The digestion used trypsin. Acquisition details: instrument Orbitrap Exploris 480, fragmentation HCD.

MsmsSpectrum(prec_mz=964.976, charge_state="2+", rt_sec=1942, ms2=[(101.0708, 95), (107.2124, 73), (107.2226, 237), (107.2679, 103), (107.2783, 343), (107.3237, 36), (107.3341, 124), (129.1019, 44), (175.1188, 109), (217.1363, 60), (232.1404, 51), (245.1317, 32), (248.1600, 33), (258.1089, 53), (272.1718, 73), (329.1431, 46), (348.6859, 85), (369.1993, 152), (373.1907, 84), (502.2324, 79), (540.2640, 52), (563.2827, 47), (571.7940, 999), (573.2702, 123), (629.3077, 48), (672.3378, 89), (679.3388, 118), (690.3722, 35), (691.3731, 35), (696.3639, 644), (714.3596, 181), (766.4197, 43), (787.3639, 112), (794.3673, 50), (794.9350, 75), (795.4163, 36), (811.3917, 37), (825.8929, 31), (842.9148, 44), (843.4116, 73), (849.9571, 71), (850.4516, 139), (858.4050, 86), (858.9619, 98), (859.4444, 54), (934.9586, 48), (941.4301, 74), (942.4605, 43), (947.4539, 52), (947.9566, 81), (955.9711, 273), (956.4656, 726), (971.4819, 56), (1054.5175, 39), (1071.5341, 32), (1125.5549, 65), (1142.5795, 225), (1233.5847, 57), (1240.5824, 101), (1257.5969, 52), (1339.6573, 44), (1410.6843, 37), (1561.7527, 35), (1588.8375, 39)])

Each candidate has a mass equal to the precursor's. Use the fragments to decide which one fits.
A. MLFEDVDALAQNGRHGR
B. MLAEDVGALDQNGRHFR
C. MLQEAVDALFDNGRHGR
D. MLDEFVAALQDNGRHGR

Option C.

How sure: 0.99
Fragment matches:
ion	m/z
imm(Q)	101.0708
y1	175.1188
a2	217.1363
y2	232.1404
b2	245.1317
int. QE	258.1089
int. QEA	329.1431
y3	369.1993
b3	373.1907
b4	502.2324
y10-NH3^2	563.2827
y10^2	571.7940
b5	573.2702
y11^2	629.3077
b6	672.3378
y6-NH3	679.3388
y6	696.3639
y13^2	714.3596
b7	787.3639
y7-NH3	794.3673
y7	811.3917
y15^2	842.9148
y15^2 iso1	843.4116
b8	858.4050
y8-NH3	941.4301
precursor-H2O^2	955.9711
precursor-NH3^2	956.4656
b9	971.4819
y9-NH3	1054.5175
y9	1071.5341
y10-NH3	1125.5549
y10	1142.5795
b11	1233.5847
y11-NH3	1240.5824
y11	1257.5969
y12-NH3	1339.6573
y13-NH3	1410.6843